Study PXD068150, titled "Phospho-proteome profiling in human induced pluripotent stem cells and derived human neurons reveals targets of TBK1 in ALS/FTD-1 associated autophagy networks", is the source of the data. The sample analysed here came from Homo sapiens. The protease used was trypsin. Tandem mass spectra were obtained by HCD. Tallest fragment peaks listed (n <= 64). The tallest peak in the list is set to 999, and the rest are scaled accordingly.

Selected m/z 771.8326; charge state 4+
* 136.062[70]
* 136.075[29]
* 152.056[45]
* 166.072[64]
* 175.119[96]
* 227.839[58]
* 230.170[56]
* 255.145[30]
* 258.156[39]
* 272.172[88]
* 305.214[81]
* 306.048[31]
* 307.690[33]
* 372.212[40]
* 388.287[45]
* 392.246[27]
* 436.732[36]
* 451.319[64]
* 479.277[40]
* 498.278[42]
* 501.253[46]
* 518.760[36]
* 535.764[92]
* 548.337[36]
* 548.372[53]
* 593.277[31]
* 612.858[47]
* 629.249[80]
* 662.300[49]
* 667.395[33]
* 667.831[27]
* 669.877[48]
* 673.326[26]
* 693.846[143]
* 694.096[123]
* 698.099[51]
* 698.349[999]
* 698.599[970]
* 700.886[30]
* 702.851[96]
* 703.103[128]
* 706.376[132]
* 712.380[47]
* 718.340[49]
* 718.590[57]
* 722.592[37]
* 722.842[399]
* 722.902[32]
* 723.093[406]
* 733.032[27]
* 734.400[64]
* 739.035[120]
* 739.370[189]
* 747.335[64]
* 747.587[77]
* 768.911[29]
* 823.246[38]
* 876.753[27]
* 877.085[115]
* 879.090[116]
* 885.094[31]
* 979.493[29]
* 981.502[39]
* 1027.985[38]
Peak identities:
175.119,y1
535.764,y9-H3PO4 2+
272.172,y2
305.214,intact tag
747.587,precursor-H3PO4 4+ iso1
734.400,b8 2+
747.335,precursor-H3PO4 4+
669.877,b7 2+
612.858,b6 2+
501.253,y8 2+
498.278,y4-NH3
479.277,b2
372.212,y6 2+
258.156,y4 2+
436.732,y7 2+
548.337,b5 2+
307.690,y5 2+
593.277,y10-H3PO4 2+
255.145,y2-NH3
768.911,b9-H3PO4 2+
392.246,b1
Assignment: [+304.2071]-SSPSK[+304.2071]ENES[+79.9663]S[+79.9663]DS[+79.9663]EEEVSRPR 0.90
Formula: C103[13C]14H195N30[15N]4O56P3; Bond coverage: 13 of 19; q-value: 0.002; Taxon: Homo sapiens; Order taken from the database: P3-K5, S9-S12, S17-R18